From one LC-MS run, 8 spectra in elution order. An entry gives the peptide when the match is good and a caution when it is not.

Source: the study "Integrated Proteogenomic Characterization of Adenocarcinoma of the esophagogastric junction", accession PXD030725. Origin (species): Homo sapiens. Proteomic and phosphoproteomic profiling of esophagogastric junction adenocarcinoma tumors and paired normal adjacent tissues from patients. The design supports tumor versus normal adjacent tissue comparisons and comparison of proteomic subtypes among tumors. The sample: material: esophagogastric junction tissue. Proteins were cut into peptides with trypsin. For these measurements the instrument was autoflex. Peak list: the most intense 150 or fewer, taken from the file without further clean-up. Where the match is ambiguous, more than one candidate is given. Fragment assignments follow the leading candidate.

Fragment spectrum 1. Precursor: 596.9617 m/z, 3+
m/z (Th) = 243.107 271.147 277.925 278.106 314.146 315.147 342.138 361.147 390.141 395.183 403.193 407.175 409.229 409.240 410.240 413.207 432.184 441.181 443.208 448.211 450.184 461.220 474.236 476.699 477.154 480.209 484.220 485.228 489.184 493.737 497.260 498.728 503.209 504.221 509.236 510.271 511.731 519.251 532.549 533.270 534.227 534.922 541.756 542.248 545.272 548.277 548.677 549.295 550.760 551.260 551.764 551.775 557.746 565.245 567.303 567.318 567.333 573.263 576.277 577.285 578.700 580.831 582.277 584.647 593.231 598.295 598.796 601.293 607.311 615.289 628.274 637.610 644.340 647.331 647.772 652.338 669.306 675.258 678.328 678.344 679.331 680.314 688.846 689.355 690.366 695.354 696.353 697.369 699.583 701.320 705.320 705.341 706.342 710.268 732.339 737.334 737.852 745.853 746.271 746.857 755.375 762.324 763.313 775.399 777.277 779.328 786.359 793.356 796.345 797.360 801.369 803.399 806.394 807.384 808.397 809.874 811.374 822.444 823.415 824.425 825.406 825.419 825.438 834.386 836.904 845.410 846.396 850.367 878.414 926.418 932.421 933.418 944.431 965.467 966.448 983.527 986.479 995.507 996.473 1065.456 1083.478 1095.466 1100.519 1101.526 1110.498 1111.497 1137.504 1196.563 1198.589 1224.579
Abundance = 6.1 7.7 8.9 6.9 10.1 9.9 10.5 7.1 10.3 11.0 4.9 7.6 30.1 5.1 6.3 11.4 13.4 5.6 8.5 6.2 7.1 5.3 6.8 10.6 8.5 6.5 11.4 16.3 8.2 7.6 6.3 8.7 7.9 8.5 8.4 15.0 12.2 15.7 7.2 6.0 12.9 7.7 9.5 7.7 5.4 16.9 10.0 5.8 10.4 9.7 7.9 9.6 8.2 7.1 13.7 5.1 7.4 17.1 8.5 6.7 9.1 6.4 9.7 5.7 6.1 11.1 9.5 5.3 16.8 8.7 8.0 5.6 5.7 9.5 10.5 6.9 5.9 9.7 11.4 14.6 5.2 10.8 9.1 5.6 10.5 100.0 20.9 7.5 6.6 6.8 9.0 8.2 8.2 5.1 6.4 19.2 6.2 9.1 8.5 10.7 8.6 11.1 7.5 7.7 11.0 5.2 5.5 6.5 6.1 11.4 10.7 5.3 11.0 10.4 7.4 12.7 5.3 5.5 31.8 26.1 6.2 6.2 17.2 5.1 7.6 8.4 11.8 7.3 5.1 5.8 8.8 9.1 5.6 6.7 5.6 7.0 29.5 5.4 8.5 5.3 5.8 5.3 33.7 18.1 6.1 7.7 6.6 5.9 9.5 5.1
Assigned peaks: 409.229 y(3)+ +PHR, 510.271 y(4)+ +T, 567.303 y(5)+ +G, 695.354 y(6)+ +Q, 823.415 y(7)+ +Q, 986.479 y(8)+ +Y, 493.737 y(8)++, 1100.519 y(9)+ +N, 550.760 y(9)++, 607.311 y(10)++ +I, 688.846 y(11)++ +Y, 745.853 y(12)++ +N, 809.874 y(13)++ +Q, 845.410 y(14)++ +A, 413.207 b(4)+, 576.277 b(5)+ +Y, 803.399 b(7)+ +IN, 966.448 b(8)+ +Y, 549.295 y(5)-H2O+, 678.328 y(6)-NH3+, 806.394 y(7)-NH3+, 485.228 y(8)-NH3++, 1083.478 y(9)-NH3+, 541.756 y(9)-H2O++, 542.248 y(9)-NH3++, 1196.563 y(10)-NH3+, 680.314 y(11)-NH3++, 737.334 y(12)-NH3++, 801.369 y(13)-NH3++, 836.904 y(14)-NH3++, 786.359 b(7)-NH3+, 548.277 a(5)+, 314.146 AQN internal, 519.251 QNYI internal, 534.227 NYQQ internal, 551.260 y(9)++ isotope, 551.764 y(9)++ 2nd isotope, 577.285 b(5)+ isotope, 679.331 y(6)-NH3+ isotope, 696.353 y(6)+ isotope, 824.425 y(7)+ isotope, 1101.526 y(9)+ isotope
Likeliest peptide: VAQNYINYQQGTPHR [very high, 99%]
PTMs: none; Elemental formula: C78H117N25O24; Order not shown by the fragments: P13-R15

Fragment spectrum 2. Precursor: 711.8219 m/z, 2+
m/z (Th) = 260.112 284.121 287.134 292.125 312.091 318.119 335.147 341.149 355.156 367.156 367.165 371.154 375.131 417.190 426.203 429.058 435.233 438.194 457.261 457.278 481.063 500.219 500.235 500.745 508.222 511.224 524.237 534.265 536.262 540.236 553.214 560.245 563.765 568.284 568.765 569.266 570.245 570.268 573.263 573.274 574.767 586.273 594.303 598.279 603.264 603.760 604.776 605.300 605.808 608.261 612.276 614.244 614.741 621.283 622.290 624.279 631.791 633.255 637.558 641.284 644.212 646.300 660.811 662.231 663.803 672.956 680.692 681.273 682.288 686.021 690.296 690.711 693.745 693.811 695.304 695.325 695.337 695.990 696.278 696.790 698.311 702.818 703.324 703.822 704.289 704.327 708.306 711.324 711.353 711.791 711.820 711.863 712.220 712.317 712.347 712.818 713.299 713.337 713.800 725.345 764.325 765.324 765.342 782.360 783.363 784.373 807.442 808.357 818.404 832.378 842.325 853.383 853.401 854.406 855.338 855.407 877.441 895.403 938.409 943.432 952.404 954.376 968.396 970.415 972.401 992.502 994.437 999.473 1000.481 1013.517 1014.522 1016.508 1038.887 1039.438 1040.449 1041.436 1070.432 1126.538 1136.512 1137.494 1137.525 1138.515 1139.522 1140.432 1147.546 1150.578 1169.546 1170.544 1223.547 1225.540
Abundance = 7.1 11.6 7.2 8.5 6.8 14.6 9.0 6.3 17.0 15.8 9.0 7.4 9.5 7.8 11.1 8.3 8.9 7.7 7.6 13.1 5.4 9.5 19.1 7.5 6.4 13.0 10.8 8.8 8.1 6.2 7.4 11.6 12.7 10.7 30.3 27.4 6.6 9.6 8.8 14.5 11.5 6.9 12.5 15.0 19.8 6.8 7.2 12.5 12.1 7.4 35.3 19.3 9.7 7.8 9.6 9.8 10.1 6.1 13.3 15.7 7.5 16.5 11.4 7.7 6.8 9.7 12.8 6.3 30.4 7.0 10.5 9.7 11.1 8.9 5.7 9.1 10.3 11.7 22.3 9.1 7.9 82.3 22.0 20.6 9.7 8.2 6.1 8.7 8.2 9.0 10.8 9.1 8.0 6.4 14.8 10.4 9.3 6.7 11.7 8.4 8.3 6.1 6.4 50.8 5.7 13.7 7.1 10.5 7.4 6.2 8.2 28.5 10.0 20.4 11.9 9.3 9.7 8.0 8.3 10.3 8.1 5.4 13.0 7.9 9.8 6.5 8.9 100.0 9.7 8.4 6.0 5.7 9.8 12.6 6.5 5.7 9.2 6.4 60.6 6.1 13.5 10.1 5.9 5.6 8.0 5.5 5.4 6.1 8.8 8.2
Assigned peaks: 335.147 y(2)+ +C[Carbamidomethyl]R, 725.345 y(5)+ +QYV, 782.360 y(6)+ +G, 853.401 y(7)+ +A, 1136.512 y(10)+ +PAD, 568.765 y(10)++, 1223.547 y(11)+ +S, 612.276 y(11)++, 287.134 b(3)+ +QAS, 570.245 b(6)+ +PAD, 641.284 b(7)+ +A, 698.311 b(8)+ +G, 318.119 y(2)-NH3+, 417.190 y(3)-NH3+, 708.306 y(5)-NH3+, 765.342 y(6)-NH3+, 511.224 y(9)-H2O++, 560.245 y(10)-NH3++, 603.264 y(11)-H2O++, 367.165 b(4)-NH3+, 438.194 b(5)-NH3+, 808.357 b(9)-H2O+, 972.401 b(10)-NH3+, 702.818 prec-H2O++, 711.820 prec++, 284.121 PAD internal, 371.154 SPAD internal, 540.236 PADAGQ internal, 569.266 y(10)++ isotope, 603.760 y(11)-H2O++ isotope, 703.324 prec-H2O++ isotope, 703.822 prec-H2O++ 2nd isotope, 704.327 prec-H2O++ 3rd isotope, 712.317 prec++ isotope, 712.818 prec++ 2nd isotope, 783.363 y(6)+ isotope, 1137.525 y(10)+ isotope
Likeliest peptide: QASPADAGQYVC[Carbamidomethyl]R [very high, 99%]
PTMs: carbamidomethylation on C12; Elemental formula: C58H91N19O21S; Order not shown by the fragments: Q1-A2, P4-D6, Q9-V11, C12-R13

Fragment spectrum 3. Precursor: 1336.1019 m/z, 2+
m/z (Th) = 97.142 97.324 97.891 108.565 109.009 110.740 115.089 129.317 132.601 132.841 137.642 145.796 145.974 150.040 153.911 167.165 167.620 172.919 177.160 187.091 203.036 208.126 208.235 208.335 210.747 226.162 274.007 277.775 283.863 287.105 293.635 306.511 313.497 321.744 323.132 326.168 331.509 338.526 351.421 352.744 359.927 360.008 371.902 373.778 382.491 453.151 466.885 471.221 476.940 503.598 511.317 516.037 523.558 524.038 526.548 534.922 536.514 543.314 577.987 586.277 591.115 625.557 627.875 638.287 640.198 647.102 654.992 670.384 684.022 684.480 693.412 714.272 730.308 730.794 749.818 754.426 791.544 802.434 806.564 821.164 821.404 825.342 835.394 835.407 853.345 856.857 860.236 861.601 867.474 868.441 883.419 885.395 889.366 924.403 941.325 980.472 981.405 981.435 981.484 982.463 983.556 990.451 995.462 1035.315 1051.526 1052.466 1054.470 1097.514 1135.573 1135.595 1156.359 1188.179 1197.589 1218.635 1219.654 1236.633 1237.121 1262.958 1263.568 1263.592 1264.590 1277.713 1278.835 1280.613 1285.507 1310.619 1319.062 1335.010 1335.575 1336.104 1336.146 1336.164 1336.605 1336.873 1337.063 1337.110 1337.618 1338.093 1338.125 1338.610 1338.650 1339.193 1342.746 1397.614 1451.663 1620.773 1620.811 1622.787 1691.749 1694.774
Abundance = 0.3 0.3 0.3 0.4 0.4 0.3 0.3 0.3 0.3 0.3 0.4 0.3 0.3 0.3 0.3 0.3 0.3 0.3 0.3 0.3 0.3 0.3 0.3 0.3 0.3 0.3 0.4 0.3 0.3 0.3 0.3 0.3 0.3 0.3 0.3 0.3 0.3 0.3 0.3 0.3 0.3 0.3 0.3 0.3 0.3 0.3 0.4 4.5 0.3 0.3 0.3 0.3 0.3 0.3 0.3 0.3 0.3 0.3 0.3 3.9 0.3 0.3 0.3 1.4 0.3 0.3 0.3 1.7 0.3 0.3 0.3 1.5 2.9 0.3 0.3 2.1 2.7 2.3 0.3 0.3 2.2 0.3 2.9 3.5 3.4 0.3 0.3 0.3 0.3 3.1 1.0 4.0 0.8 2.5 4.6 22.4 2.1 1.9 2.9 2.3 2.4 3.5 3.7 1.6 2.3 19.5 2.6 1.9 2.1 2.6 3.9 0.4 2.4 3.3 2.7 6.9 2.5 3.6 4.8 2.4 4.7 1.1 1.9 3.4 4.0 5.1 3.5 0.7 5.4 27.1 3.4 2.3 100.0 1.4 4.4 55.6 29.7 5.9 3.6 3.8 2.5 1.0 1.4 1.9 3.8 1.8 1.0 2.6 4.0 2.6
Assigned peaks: 586.277 y(5)+, 883.419 y(8)+ +PAE, 980.472 y(9)+ +P, 1051.526 y(10)+ +A, 1451.663 y(14)+, 924.403 b(9)+, 981.435 b(10)+ +G, 1052.466 b(11)+ +A, 1691.749 b(18)+, 326.168 y(3)-NH3+, 1336.104 prec++, 981.484 y(9)+ isotope
Likeliest peptide: SHVEDGDIAGAPASSPEAPPAEQDPVQ [moderate, 75%]; something unlisted [very low, 25%]

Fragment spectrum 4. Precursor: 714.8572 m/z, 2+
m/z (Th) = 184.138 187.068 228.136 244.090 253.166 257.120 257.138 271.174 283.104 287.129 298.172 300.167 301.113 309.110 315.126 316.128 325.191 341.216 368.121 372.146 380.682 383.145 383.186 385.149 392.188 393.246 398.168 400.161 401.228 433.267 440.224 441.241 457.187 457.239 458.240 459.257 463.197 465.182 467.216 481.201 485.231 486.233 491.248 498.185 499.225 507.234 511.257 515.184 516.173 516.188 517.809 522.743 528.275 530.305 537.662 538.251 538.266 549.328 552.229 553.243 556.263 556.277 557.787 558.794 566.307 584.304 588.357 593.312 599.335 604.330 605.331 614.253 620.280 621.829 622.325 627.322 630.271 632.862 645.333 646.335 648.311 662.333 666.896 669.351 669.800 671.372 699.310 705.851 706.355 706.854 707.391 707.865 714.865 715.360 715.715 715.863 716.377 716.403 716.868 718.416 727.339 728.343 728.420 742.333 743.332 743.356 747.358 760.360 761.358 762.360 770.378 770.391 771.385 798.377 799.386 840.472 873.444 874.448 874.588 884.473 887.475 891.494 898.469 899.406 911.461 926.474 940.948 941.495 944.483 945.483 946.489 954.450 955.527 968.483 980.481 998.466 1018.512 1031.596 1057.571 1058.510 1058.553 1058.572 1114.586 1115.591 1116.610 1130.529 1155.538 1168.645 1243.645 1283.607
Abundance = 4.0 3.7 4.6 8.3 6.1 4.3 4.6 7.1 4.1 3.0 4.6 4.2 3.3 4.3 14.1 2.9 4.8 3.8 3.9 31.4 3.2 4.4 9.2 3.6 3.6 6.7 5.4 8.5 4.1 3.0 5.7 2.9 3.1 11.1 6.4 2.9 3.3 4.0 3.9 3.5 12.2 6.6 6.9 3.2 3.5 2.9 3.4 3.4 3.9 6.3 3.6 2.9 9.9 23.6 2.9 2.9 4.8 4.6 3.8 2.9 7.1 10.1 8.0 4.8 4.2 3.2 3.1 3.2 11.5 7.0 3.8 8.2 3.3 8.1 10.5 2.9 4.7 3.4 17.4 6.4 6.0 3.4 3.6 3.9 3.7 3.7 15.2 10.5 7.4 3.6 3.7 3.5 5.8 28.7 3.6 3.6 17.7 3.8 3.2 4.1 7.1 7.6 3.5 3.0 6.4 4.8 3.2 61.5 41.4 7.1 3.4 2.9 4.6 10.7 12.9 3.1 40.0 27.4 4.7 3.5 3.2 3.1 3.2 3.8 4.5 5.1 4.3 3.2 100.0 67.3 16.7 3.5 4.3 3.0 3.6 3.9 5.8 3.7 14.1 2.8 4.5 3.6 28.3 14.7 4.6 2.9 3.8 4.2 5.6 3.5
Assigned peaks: no ion series assigned
Likeliest peptide: no confident match

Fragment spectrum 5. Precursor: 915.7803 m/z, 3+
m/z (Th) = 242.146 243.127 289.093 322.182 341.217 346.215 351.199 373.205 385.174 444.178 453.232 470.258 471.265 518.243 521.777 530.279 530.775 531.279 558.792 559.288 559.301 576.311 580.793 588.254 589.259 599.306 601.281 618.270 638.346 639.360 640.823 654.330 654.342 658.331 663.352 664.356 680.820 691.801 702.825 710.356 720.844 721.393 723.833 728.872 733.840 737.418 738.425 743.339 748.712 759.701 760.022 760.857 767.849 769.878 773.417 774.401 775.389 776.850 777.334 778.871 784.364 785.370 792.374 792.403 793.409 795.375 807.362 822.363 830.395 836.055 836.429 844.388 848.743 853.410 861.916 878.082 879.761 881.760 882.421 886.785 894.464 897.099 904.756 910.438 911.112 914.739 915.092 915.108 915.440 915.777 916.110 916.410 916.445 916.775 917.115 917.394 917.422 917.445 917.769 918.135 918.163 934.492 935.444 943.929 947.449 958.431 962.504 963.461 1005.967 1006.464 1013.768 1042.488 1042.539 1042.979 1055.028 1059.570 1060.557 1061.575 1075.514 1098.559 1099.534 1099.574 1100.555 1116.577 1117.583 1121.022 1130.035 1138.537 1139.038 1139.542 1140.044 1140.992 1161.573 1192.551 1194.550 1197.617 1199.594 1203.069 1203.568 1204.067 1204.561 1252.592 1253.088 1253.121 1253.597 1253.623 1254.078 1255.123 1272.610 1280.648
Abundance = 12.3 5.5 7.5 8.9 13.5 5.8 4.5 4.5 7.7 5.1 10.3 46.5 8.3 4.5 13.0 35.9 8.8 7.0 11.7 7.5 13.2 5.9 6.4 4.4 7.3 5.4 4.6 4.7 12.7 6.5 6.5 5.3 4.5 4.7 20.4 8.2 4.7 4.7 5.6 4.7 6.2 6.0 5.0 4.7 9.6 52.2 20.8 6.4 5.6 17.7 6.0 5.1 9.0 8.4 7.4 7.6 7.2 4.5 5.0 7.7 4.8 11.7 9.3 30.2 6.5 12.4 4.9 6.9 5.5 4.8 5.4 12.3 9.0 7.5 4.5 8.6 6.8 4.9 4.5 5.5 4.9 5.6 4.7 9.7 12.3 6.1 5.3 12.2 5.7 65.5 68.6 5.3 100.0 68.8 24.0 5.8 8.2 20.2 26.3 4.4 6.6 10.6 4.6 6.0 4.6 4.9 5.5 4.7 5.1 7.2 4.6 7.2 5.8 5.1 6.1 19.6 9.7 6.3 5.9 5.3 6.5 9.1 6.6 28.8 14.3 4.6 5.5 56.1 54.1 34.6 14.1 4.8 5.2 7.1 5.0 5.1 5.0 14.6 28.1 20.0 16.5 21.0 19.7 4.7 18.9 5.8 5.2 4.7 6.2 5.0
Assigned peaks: 322.182 y(2)+ +FR, 663.352 y(6)+, 792.403 y(7)+ +E, 962.504 y(9)+ +GI, 1059.570 y(10)+ +P, 530.279 y(10)++, 1116.577 y(11)+ +G, 558.792 y(11)++, 784.364 y(14)++ +QC[Carbamidomethyl]Y, 947.449 y(18)++, 1138.537 y(22)++, 1203.069 y(23)++ +E, 1252.592 y(24)++ +V, 878.082 y(25)+++ +Q, 242.146 b(2)+ +LQ, 341.217 b(3)+ +V, 470.258 b(4)+ +E, 638.346 b(6)+ +PA, 737.418 b(7)+ +V, 774.401 y(7)-H2O+, 1042.539 y(10)-NH3+, 521.777 y(10)-NH3++, 1098.559 y(11)-H2O+, 1099.534 y(11)-NH3+, 853.410 y(16)-H2O++, 1130.035 y(22)-NH3++, 1194.550 y(23)-NH3++, 453.232 b(4)-NH3+, 1161.573 b(12)-NH3+, 915.777 prec+++, 289.093 QC[Carbamidomethyl] internal, 471.265 b(4)+ isotope, 664.356 y(6)+ isotope, 738.425 b(7)+ isotope, 793.409 y(7)+ isotope, 916.110 prec+++ isotope, 916.445 prec+++ 2nd isotope, 916.775 prec+++ 3rd isotope, 1117.583 y(11)+ isotope, 1139.038 y(22)++ isotope, 1139.542 y(22)++ 2nd isotope, 1140.044 y(22)++ 3rd isotope, 1203.568 y(23)++ isotope, 1204.067 y(23)++ 2nd isotope, 1204.561 y(23)++ 3rd isotope, 1253.088 y(24)++ isotope, 1253.597 y(24)++ 2nd isotope
Likeliest peptide: LQVEPAVDT[Dehydrated]SGVQC[Carbamidomethyl]YGPGIEGQGVFR [very low, 15%]; LQVEPAVD[Dehydrated]TSGVQC[Carbamidomethyl]YGPGIEGQGVFR [very low, 10%]; LQVEPAVDTS[Dehydrated]GVQC[Carbamidomethyl]YGPGIEGQGVFR [very low, 10%]; something unlisted [moderate, 65%]
These differ only in where the modification sits.

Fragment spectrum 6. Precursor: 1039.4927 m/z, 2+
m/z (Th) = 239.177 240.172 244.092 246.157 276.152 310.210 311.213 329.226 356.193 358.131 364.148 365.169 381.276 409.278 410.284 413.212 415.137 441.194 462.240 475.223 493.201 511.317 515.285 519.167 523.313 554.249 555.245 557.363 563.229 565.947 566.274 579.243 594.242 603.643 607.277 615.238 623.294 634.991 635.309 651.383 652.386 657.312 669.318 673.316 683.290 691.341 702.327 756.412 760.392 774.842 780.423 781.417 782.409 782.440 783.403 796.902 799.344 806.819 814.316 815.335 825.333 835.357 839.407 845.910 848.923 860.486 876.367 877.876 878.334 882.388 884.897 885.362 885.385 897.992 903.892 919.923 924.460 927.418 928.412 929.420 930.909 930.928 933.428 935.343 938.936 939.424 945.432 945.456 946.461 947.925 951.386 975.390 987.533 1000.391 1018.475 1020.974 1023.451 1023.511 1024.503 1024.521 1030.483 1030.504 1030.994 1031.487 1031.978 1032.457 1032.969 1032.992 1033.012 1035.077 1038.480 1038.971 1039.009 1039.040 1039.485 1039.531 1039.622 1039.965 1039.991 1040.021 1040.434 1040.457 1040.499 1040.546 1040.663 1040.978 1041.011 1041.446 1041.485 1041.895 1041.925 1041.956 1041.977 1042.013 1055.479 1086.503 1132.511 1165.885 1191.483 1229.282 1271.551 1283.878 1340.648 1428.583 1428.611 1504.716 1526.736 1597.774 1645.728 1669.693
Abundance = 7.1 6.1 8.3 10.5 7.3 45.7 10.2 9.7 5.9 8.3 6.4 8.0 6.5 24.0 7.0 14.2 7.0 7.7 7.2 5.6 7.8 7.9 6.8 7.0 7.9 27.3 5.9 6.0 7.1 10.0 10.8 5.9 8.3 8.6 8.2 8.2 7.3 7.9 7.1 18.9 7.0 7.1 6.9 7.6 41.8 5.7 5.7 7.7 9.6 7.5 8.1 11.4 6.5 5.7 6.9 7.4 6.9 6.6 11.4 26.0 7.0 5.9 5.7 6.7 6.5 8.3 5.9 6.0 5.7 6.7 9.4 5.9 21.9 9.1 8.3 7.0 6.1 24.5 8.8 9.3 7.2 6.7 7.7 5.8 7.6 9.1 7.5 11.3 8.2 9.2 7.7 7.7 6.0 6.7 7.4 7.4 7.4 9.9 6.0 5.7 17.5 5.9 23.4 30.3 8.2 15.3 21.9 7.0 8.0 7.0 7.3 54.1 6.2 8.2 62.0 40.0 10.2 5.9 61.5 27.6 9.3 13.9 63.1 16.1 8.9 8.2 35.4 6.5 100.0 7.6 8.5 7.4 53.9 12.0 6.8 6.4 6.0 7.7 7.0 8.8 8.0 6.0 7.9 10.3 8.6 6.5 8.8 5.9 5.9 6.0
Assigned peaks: 276.152 y(2)+ +EK, 554.249 y(4)+ +DY, 683.290 y(5)+ +E, 814.316 y(6)+ +M, 927.418 y(7)+ +L, 1055.479 y(8)+ +Q, 1669.693 y(13)+, 835.357 y(13)++, 884.897 y(14)++ +V, 239.177 b(2)+ +[Delta:H(2)C(2)]-VL, 310.210 b(3)+ +A, 409.278 b(4)+ +V, 651.383 b(6)+ +NQ, 780.423 b(7)+ +E, 1023.511 b(9)+ +NE, 876.367 y(14)-NH3++, 1030.483 prec-H2O++, 1039.485 prec++, 413.212 AVNQ internal, 311.213 b(3)+ isotope, 410.284 b(4)+ isotope, 652.386 b(6)+ isotope, 1024.521 b(9)+ isotope, 1030.994 prec-H2O++ isotope, 1031.487 prec-H2O++ 2nd isotope
Likeliest peptide: [Delta:H(2)C(2)]-VLAVNQENEQLMEDYEK [high, 90%]
PTMs: an acetaldehyde adduct on the N-terminus; Order not shown by the fragments: V1-L2, N5-Q6, N8-E9, D14-Y15, E16-K17

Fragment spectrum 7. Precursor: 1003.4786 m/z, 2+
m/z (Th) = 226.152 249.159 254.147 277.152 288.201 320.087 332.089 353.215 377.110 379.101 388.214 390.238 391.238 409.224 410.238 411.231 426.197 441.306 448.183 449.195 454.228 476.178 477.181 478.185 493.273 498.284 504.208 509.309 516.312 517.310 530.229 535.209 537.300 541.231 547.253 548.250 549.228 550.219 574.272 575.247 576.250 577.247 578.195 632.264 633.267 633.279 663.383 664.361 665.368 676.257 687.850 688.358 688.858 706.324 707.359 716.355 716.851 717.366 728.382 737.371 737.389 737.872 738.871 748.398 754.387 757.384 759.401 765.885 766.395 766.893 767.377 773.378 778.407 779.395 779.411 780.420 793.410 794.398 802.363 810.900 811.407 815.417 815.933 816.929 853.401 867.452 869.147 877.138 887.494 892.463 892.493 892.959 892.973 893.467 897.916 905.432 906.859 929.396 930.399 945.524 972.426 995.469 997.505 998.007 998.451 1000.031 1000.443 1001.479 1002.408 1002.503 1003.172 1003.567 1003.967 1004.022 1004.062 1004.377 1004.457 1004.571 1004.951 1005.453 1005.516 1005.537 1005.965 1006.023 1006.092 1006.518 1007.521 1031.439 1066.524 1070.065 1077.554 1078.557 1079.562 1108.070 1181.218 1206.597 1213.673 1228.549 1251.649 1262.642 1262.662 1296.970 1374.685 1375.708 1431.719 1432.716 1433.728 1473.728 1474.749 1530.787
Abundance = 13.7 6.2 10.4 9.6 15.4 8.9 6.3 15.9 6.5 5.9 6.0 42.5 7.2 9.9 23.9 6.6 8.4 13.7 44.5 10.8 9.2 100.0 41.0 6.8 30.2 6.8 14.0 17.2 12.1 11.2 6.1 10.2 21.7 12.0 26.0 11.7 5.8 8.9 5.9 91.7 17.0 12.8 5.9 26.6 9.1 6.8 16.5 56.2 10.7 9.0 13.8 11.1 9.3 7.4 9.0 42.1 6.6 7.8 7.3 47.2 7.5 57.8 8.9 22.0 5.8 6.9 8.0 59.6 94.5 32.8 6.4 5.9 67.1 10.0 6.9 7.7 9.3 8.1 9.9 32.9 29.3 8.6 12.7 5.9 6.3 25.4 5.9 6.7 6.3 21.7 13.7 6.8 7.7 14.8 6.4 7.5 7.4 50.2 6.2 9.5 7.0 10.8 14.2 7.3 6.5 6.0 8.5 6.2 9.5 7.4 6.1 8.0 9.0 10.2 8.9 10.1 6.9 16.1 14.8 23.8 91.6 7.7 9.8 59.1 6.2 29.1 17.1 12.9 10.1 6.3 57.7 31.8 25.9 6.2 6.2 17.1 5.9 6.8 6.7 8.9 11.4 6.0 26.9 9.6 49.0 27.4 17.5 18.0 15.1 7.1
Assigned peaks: 288.201 y(2)+ +IR, 516.312 y(4)+ +DI, 663.383 y(5)+ +F, 778.407 y(6)+ +D, 1077.554 y(9)+ +ADI, 1206.597 y(10)+ +E, 1374.685 y(12)+ +PA, 687.850 y(12)++, 1431.719 y(13)+ +G, 716.355 y(13)++, 1530.787 y(14)+ +V, 765.885 y(14)++, 815.417 y(15)++ +V, 892.463 y(17)++ +PG, 320.087 b(3)+ +C[Trioxidation]AP, 377.110 b(4)+ +G, 476.178 b(5)+ +V, 575.247 b(6)+ +V, 632.264 b(7)+ +G, 929.396 b(10)+ +PAE, 1000.443 b(11)+ +A, 1228.549 b(13)+ +DI, 707.359 y(13)-H2O++, 757.384 y(14)-NH3++, 448.183 a(5)+, 547.253 a(6)+, 254.147 PGV internal, 353.215 PGVV internal, 410.238 PGVVG internal, 477.181 b(5)+ isotope, 478.185 b(5)+ 2nd isotope, 576.250 b(6)+ isotope, 633.267 b(7)+ isotope, 688.358 y(12)++ isotope, 688.858 y(12)++ 2nd isotope, 716.851 y(13)++ isotope, 779.411 y(6)+ isotope, 892.959 y(17)++ isotope, 930.399 b(10)+ isotope, 1078.557 y(9)+ isotope, 1079.562 y(9)+ 2nd isotope, 1432.716 y(13)+ isotope, 1433.728 y(13)+ 2nd isotope
Likeliest peptide: C[Trioxidation]APGVVGPAEADIDFDIIR [high, 85%]; something unlisted [very low, 15%]
PTMs: trioxidation on C1; Elemental formula: C86H136N22O31S; Order not shown by the fragments: C1-A2, P8-A9, D12-I13, D16-I17, I18-R19

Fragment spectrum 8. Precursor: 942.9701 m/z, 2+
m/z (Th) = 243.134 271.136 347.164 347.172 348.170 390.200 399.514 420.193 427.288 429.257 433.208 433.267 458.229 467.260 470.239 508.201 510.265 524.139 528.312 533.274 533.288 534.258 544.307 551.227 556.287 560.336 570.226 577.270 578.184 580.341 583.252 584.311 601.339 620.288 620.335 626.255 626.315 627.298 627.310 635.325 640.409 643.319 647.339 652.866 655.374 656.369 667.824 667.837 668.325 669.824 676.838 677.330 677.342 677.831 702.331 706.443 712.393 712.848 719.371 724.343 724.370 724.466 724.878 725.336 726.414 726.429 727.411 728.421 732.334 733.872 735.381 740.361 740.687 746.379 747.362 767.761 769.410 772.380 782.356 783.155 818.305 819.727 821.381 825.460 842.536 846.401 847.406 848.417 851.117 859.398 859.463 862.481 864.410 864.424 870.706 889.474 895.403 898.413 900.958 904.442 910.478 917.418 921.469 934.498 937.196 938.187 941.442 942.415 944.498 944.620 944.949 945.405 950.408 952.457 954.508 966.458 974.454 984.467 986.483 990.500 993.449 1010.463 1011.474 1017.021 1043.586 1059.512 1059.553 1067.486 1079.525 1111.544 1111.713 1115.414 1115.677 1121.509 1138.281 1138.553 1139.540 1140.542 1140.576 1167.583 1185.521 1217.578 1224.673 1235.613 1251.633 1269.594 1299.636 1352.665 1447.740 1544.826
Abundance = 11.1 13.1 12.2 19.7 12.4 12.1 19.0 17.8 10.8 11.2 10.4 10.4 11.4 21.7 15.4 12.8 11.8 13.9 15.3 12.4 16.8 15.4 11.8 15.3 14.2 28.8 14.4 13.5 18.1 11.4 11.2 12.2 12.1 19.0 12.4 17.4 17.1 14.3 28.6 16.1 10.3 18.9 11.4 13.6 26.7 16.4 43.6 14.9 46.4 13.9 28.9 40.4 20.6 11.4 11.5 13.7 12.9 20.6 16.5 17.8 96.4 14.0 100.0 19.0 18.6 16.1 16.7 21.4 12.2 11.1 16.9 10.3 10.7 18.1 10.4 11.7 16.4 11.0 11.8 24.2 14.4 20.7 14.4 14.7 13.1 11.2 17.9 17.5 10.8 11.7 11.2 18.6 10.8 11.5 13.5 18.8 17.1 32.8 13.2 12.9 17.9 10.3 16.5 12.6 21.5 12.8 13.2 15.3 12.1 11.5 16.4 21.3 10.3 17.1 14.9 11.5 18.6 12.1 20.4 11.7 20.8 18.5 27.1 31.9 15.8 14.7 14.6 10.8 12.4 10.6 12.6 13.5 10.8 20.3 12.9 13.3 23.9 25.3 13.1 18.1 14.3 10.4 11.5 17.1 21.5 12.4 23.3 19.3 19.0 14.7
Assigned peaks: 420.193 y(4)+, 533.274 y(5)+ +I, 347.172 b(3)+ +FQA, 620.288 b(5)+ +LC[Carbamidomethyl], 847.406 b(7)+ +NL, 1010.463 b(8)+ +Y, 1067.486 b(9)+ +G, 1138.553 b(10)+ +A, 1251.633 b(11)+ +I, 1352.665 b(12)+ +T, 993.449 b(8)-NH3+, 1121.509 b(10)-NH3+, 1447.740 b(13)-H2O+, 848.417 b(7)+ isotope
Likeliest peptide: FQALC[Carbamidomethyl]NLYGAITIAQAM [high, 85%]; something unlisted [very low, 15%]
PTMs: carbamidomethylation on C5; Elemental formula: C84H133N21O24S2; Order not shown by the fragments: F1-A3, L4-C5, N6-L7, A14-M17